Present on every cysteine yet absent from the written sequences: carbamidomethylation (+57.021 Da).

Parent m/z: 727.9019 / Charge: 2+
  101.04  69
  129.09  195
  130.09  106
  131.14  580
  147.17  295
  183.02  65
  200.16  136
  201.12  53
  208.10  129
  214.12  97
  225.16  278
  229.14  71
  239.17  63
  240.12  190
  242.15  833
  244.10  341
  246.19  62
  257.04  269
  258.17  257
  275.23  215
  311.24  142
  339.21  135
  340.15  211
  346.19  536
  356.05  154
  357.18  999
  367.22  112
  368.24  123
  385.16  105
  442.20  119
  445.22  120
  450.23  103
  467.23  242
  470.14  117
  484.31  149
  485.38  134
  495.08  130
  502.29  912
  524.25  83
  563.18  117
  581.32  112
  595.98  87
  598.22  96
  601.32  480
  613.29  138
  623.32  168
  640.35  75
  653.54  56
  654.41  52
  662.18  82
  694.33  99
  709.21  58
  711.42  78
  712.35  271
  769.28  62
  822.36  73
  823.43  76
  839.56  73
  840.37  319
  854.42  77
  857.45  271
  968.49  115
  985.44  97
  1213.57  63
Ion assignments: 147.17 y1 +K, 275.23 y2 +Q, 346.19 y3 +A, 445.22 y4 +V, 502.29 y5 +G, 601.32 y6 +V, 857.45 y8 +QQ, 985.44 y9 +Q, 1213.57 y11 +DL, 242.15 b2 +LQ, 357.18 b3 +D, 470.14 b4 +L, 598.22 b5 +Q, 854.42 b7 +QQ, 129.09 y1-H2O, 484.31 y5-H2O, 711.42 y7-H2O, 712.35 y7-NH3, 839.56 y8-H2O, 968.49 y9-NH3, 225.16 b2-NH3, 339.21 b3-H2O, 340.15 b3-NH3, 581.32 b5-NH3, 709.21 b6-NH3, 214.12 a2, 442.20 a4
Top hit: LQDLQQQVGVAQK - 99%
Modified residues: none
Monoisotopic mass: 1453.7889 Da
Mass error: +0.2 ppm
Intensity explained: 58%
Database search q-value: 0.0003
Neutral mass: 1453.789 Da
Order taken from the database: L1-Q2

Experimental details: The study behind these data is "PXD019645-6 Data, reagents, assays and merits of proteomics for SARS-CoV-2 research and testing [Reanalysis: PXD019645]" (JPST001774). The enzyme used for digestion was trypsin. Mass spectrometer: Orbitrap Fusion Lumos. MS2 resolution: low (0.5 m/z tolerance).